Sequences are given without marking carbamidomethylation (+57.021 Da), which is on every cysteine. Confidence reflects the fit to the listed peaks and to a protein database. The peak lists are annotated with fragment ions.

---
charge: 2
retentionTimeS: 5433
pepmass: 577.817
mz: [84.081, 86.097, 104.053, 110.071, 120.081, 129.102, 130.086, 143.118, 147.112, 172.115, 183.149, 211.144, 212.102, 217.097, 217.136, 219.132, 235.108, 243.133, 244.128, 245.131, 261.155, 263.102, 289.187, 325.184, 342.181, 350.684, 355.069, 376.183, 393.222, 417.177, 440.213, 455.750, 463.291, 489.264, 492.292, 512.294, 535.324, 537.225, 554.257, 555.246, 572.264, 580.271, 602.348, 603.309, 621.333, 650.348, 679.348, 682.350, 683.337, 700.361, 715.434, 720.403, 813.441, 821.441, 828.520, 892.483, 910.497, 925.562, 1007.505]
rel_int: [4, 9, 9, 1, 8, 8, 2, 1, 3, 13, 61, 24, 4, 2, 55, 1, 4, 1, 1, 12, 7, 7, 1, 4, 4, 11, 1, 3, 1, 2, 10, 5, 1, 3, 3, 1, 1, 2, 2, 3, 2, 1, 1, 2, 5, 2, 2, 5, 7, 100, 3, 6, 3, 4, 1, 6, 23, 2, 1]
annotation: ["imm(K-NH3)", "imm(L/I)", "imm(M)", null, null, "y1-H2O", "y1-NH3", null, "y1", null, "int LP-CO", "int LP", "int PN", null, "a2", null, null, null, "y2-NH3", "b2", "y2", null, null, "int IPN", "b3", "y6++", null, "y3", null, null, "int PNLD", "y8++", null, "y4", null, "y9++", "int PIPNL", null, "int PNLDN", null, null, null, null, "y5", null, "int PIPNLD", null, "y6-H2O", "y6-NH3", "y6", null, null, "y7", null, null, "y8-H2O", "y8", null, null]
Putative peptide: MLPIPNLDNK
Match probability: 99%
Alternatives: none
Monoisotopic mass: 1153.6165 Da
Share of listed intensity explained: 83%
Bonds covered: 9 of 9
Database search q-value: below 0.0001
Source protein: Manganese (Mn) catalase (BATR1942_04810, A0ABM5LVJ7)
Position in protein: 202-211
Protein's organism: Bacillus atrophaeus
Apparently also in the isolation window: FDATVEVAFR, 2+, precursor 577.80. Ions: 263.102 (b2); 393.222 (y3); 492.292 (y4); 621.333 (y5); 720.403 (y6)

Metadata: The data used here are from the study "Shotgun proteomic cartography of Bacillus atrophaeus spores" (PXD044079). In terms of species, the sample is from Bacillus atrophaeus ATCC 9372. The sample: strain: ATCC 9372; material: spores; extract: SDS-PAGE single band, trypsin digest. Cleaved with trypsin. These spectra were measured on Q Exactive HF.